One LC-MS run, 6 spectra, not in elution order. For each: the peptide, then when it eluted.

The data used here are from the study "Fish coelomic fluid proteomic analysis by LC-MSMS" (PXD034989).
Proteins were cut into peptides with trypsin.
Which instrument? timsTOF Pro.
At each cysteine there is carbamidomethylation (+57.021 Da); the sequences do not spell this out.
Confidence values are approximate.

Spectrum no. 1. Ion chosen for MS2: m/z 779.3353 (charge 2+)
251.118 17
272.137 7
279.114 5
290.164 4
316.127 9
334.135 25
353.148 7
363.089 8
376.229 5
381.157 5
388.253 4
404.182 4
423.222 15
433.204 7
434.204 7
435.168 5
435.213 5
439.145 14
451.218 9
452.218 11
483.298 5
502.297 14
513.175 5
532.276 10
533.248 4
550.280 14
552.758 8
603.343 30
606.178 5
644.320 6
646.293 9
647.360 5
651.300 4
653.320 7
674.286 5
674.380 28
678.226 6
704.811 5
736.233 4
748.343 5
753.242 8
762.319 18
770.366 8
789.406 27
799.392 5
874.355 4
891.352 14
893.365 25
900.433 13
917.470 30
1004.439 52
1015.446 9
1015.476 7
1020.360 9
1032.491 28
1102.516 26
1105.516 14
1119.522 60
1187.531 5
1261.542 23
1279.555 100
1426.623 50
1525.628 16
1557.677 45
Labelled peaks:
y3+ 388.253
y4+ 502.297
y5+ 603.343
y6+ 674.380
y7+ 789.406
y8+ 917.470
y9+ 1032.491
y10+ 1119.522
y11+ 1279.555
y12+ 1426.623
b2+ 279.114
b3+ 439.145
y8-NH3+ 900.433
y11-H2O+ 1261.542
y12-H2O++ 704.811
a2+ 251.118
Sequence: MFCSDQDATNQLK (99%)
tR = 34.2 min

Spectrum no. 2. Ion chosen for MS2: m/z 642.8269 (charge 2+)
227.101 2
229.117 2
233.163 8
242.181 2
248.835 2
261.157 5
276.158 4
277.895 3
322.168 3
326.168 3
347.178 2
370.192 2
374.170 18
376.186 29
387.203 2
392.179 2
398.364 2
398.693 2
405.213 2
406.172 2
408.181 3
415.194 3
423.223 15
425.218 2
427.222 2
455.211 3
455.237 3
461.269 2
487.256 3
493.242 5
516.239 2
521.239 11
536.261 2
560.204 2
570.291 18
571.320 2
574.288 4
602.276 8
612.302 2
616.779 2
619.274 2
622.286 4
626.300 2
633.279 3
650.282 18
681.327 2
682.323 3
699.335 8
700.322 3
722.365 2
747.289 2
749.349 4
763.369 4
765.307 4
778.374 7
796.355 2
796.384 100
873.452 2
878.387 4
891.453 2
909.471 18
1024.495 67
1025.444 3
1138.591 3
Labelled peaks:
y2+ 276.158
y3+ 423.223
y4+ 570.291
y5+ 699.335
y6+ 796.384
y6++ 398.693
y7+ 909.471
y7++ 455.237
y8+ 1024.495
b2+ 261.157
b3+ 376.186
y3-H2O+ 405.213
y5-H2O+ 681.327
y6-H2O+ 778.374
y7-H2O+ 891.453
a2+ 233.163
internal-PE 227.101
internal-ID 229.117
internal-DLP 326.168
internal-PEF 374.170
internal-DLPE 455.211
internal-LPEF 487.256
internal-PEFF 521.239
internal-PEFFE 650.282
Sequence: FIDLPEFFEK (99%)
tR = 84.5 min

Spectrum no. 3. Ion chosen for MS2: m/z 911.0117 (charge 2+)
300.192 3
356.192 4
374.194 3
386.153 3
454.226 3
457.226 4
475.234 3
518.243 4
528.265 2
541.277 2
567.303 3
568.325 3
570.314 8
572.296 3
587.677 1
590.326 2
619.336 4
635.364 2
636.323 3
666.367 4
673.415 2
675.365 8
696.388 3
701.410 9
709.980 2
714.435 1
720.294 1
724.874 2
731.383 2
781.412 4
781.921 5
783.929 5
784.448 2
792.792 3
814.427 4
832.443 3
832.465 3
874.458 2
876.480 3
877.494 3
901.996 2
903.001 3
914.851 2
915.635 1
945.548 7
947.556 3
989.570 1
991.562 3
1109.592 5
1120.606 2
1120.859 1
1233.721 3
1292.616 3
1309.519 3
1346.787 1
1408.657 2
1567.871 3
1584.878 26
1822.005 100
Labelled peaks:
y7+ 876.480
y8+ 989.570
y9+ 1120.606
y11+ 1346.787
y13+ 1584.878
b3+ 374.194
b4+ 475.234
b6+ 701.410
b7+ 832.443
b8+ 945.548
b13++ 781.412
y6-NH3+ 696.388
y13-NH3+ 1567.871
y13-H2O++ 783.929
b4-H2O+ 457.226
b5-H2O+ 570.314
b7-H2O+ 814.427
a6+ 673.415
parent-H2O++ 901.996
internal-PELN 454.226
Sequence: VHHTILMIYPELNIK (99%)
tR = 67.3 min

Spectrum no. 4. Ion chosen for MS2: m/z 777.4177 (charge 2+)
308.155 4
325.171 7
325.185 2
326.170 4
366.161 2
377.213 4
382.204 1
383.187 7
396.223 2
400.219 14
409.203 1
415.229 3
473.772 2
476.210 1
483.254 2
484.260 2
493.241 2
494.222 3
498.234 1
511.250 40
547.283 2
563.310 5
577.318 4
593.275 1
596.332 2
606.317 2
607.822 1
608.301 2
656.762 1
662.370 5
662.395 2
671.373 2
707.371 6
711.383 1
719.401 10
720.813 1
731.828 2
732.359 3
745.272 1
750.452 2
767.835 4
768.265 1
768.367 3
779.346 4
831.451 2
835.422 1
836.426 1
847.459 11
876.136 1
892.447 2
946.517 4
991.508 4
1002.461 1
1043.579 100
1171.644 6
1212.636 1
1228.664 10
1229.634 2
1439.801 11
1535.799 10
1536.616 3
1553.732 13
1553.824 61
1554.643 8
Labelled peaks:
y3+ 377.213
y5+ 563.310
y7+ 719.401
y8+ 847.459
y9+ 946.517
y9++ 473.772
y10+ 1043.579
y11+ 1171.644
y12+ 1228.664
y13++ 671.373
b3+ 326.170
b4+ 383.187
b5+ 511.250
b6+ 608.301
b7+ 707.371
b8+ 835.422
b9+ 892.447
b10+ 991.508
y8-H2O++ 415.229
y11-H2O++ 577.318
y12-NH3++ 606.317
y13-H2O++ 662.370
y14-NH3++ 711.383
b3-H2O+ 308.155
b5-H2O+ 493.241
b5-NH3+ 494.222
a5+ 483.254
parent+ 1553.824
internal-QPV 325.185
internal-GQPV 382.204
internal-PLGQ 396.223
Sequence: DPLGQPVQGVSVTTR (99%)
tR = 48.8 min

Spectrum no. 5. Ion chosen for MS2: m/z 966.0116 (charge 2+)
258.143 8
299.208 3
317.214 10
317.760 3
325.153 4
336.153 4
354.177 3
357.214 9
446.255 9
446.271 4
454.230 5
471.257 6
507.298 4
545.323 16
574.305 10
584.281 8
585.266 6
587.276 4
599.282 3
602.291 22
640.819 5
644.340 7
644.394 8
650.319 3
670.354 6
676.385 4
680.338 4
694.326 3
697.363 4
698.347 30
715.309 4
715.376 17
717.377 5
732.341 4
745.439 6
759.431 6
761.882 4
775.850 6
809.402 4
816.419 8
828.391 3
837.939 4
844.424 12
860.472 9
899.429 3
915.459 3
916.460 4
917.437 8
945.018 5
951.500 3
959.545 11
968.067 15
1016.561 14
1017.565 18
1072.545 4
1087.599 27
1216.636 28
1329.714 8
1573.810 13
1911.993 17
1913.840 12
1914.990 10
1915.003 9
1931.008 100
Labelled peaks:
y3+ 317.214
y4+ 446.255
y5+ 545.323
y6+ 644.394
y7+ 745.439
y8+ 860.472
y9+ 959.545
y10+ 1016.561
y11+ 1087.599
y12+ 1216.636
y13+ 1329.714
b3+ 258.143
b4+ 357.214
b5+ 471.257
b6+ 602.291
b7+ 715.376
b8+ 844.424
b9+ 915.459
y3-H2O+ 299.208
b5-NH3+ 454.230
b6-H2O+ 584.281
b6-NH3+ 585.266
b7-H2O+ 697.363
b7-NH3+ 698.347
a8+ 816.419
parent+ 1931.008
b9+ 13C 916.460
y10+ 13C 1017.565
Sequence: SGLVNMLEAGVDTVVEIGK (99%)
tR = 97.7 min

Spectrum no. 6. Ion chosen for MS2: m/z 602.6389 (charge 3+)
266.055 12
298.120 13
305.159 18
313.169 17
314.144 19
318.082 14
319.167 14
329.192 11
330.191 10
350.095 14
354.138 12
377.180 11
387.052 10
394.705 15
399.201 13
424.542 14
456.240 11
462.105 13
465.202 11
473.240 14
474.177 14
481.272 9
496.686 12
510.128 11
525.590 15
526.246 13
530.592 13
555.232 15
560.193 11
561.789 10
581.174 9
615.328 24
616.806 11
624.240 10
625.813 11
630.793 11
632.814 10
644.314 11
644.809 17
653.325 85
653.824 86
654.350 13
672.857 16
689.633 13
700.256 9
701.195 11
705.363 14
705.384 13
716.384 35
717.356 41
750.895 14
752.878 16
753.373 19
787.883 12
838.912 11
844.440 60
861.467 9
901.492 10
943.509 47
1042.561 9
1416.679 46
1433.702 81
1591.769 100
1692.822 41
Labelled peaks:
y3+ 329.192
y7+ 861.467
y11++ 653.325
y12+ 1433.702
y12++ 717.356
y13++ 752.878
y14+ 1591.769
y15+ 1692.822
b14++ 787.883
y5-NH3+ 615.328
y6-NH3+ 716.384
y7-NH3+ 844.440
y8-NH3+ 943.509
y11-H2O++ 644.314
y11-NH3++ 644.809
y12-NH3+ 1416.679
internal-QGQ 314.144
internal-QTF 377.180
internal-QGQC 474.177
y11++ 13C 653.824
y13++ 13C 753.373
Sequence: LTSAQGQCVQTFRPGR (99%)
tR = 27.2 min